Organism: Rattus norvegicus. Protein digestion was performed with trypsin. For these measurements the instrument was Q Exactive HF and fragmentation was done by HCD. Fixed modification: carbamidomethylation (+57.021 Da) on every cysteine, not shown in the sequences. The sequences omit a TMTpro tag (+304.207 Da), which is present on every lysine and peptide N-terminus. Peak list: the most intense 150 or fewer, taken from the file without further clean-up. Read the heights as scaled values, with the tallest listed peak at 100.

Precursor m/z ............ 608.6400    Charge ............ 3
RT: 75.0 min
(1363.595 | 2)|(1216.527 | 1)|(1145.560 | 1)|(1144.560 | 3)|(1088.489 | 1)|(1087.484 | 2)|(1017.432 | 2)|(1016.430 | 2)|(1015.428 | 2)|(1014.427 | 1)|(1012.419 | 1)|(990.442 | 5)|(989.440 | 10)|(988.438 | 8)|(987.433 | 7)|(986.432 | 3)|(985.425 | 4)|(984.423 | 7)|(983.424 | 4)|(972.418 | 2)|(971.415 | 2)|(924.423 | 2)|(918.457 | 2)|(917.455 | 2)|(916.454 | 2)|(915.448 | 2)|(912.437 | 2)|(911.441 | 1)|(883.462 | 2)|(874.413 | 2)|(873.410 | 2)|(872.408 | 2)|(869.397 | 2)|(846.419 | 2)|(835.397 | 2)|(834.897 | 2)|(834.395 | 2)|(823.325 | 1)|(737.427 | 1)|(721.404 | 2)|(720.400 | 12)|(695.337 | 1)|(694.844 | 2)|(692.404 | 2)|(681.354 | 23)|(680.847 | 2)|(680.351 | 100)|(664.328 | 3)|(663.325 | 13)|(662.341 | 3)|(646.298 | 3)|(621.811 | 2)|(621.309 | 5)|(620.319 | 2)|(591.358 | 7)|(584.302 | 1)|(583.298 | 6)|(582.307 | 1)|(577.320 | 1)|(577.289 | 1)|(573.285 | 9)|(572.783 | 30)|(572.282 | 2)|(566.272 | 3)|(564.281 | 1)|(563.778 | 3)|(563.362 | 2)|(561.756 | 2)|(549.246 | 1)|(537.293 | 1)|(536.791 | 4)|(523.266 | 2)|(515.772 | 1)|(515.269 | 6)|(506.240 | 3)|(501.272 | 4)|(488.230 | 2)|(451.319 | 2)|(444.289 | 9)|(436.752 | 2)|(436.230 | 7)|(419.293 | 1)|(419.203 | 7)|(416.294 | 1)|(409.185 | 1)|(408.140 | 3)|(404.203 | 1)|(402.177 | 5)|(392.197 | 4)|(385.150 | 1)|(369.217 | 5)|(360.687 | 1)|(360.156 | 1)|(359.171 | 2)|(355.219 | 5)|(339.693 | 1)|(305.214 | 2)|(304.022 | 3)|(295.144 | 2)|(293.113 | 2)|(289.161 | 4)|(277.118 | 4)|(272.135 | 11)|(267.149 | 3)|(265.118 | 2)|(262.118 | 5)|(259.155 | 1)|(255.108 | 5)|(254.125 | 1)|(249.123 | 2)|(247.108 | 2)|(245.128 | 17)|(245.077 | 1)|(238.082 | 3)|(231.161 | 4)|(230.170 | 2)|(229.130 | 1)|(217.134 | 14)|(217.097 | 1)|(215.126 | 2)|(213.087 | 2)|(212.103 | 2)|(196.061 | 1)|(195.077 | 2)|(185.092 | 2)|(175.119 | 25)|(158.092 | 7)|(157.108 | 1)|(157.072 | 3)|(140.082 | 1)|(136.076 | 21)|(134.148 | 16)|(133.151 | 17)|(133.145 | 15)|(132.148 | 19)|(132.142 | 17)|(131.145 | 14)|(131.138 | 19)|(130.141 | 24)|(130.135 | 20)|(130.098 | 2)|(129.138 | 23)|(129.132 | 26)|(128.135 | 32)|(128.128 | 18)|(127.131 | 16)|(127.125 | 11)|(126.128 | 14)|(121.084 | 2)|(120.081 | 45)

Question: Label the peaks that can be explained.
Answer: 120.081 is immonium F, 121.084 is immonium F M+1, 126.128 is reporter ion, 127.125 is reporter ion, 127.131 is reporter ion, 128.128 is reporter ion, 128.135 is reporter ion, 129.132 is reporter ion, 129.138 is reporter ion, 130.135 is reporter ion, 130.141 is reporter ion, 131.138 is reporter ion, 131.145 is reporter ion, 132.142 is reporter ion, 132.148 is reporter ion, 133.145 is reporter ion, 133.151 is reporter ion, 134.148 is reporter ion, 136.076 is immonium Y, 157.108 is y1-H2O, 158.092 is y1-NH3, 175.119 is y1, 185.092 is int. DP-CO, 213.087 is int. DP, 217.134 is int. PF-CO, 231.161 is b1 2+, 245.077 is int. ED, 245.128 is int. PF, 249.123 is int. FE-CO, 262.118 is int. FN, 265.118 is int. EY-CO, 267.149 is int. FF-CO, 272.135 is y2-NH3, 277.118 is int. FE, 289.161 is y2, 293.113 is int. EY, 295.144 is int. FF, 305.214 is cleaved tag, 360.156 is int. DPF, 369.217 is b3 2+, 392.197 is int. PFF, 408.140 is int. YED, 409.185 is int. FFN, 419.203 is y3-NH3, 436.230 is y3, 506.240 is int. PFFN, 515.269 is b5 2+, 515.772 is b5 2+ M+1, 563.778 is b6-H2O 2+, 564.281 is b6-H2O 2+ M+1, 566.272 is y4-NH3, 572.783 is b6 2+, 573.285 is b6 2+ M+1, 583.298 is y4, 584.302 is y4 M+1, 591.358 is b2-NH3, 621.309 is b7 2+, 621.811 is b7 2+ M+1, 663.325 is y5-NH3, 664.328 is y5-NH3 M+1, 680.351 is y5, 681.354 is y5 M+1, 694.844 is b8 2+, 720.400 is b3-NH3, 721.404 is b3-NH3 M+1, 737.427 is b3, 883.462 is b4-NH3, 924.423 is y7, 1087.484 is y8, 1088.489 is y8 M+1, 1144.560 is b6, 1145.560 is b6 M+1, 1216.527 is y9, 1363.595 is y10

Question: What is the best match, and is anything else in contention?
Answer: RFEYEDPFFNR
Reliability: confident
Lower-ranked matches: none close

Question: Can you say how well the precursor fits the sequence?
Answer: +1.0 ppm, based on a calculated m/z of 608.6394.

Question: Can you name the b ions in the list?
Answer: b1, b3, b5, b6, b7 and b8.